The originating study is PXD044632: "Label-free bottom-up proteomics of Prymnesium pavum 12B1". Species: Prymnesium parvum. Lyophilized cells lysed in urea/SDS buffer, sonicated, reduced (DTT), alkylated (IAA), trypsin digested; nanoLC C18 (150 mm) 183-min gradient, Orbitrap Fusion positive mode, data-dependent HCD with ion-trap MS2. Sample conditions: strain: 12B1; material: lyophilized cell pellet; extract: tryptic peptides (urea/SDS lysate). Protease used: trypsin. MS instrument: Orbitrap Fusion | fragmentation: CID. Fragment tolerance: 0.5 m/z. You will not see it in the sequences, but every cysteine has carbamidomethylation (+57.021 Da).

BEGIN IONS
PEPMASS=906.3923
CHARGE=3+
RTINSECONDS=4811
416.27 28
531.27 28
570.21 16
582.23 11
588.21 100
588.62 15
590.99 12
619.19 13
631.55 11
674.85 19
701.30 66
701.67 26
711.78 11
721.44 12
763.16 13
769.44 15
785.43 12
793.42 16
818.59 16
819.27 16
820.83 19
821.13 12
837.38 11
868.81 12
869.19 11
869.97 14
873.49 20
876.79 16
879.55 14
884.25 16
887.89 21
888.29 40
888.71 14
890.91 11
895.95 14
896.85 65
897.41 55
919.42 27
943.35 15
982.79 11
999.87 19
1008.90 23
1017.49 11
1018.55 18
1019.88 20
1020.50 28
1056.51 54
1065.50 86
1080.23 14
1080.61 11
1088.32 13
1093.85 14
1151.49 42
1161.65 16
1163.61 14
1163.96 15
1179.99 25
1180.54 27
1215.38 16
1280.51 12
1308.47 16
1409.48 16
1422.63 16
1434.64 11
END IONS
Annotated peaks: 416.27: y4, 531.27: y5 +D, 588.21: y6 +G, 701.30: y7 +L, 919.42: y9 +SM, 1020.50: y10 +T, 1180.54: y11 +C, 1080.61: b10, 1280.51: b12 +TV, 943.35: b17²⁺, 1008.90: b18²⁺ +M, 1065.50: b19²⁺ +L, 1151.49: b21²⁺ +GD, 1179.99: b22²⁺ +G, 890.91: b16-H2O²⁺, 1056.51: b19-H2O²⁺
Best match: ADLGDHDENITVEQCTSMLGDGPSR
Certainty: 99%
Chemical formula: C108H173N33O45S2 | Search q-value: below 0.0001 | Source protein: phosphoribosylaminoimidazolesuccinocarboxamide synthase (AB1Y20_008033, A0AB34ITM0) | Location: 165-189